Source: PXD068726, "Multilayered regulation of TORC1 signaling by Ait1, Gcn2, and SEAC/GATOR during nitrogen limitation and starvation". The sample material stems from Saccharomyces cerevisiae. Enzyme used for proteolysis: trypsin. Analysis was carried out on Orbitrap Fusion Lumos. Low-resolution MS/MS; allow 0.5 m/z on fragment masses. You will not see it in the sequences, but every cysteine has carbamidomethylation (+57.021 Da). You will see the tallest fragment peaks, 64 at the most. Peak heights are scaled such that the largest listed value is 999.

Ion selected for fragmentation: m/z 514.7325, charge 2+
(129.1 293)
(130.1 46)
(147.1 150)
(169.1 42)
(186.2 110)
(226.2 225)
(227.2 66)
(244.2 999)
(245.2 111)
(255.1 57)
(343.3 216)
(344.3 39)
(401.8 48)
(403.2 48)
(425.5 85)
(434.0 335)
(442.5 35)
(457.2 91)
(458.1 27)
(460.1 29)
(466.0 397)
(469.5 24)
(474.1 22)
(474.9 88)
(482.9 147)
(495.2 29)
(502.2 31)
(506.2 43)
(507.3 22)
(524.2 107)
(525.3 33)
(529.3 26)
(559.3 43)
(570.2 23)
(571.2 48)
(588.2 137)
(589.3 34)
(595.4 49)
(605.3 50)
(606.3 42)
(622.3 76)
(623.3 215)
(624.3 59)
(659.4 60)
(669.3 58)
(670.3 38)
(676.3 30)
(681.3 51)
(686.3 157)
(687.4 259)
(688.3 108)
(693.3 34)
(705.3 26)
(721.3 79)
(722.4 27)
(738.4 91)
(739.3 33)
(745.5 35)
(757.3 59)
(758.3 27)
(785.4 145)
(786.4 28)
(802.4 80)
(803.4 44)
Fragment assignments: y1 at 147.1 | y2 at 244.2 | y3 at 343.3 | y5 at 529.3 | y6 at 676.3 | b2 at 186.2 | b5 at 571.2 | b6 at 686.3 | b7 at 785.4 | y1-H2O at 129.1 | y2-H2O at 226.2 | y6-NH3 at 659.4 | y7-H3PO4 at 745.5 | y8-H3PO4 at 802.4 | b2-NH3 at 169.1 | b3-H3PO4 at 255.1 | b6-H3PO4 at 588.2 | b6-NH3 at 669.3 | b7-H3PO4 at 687.4 | a7 at 757.3 | precursor-H3PO4^2 at 466.0 | b6-H3PO4 13C at 589.3 | b7-H3PO4 13C at 688.3 | b7 13C at 786.4 | y8-H3PO4 13C at 803.4
Best candidate: KGS[Phospho]M[Oxidation]ADVPK
Estimated confidence: near certain, 99%
Competing matches: none found
Precursor error: +9.2 ppm; Intensity explained: 61%; Cleavages seen: 7 of 8; Neutral mass: 1027.450 Da; Order taken from the database: K1-G2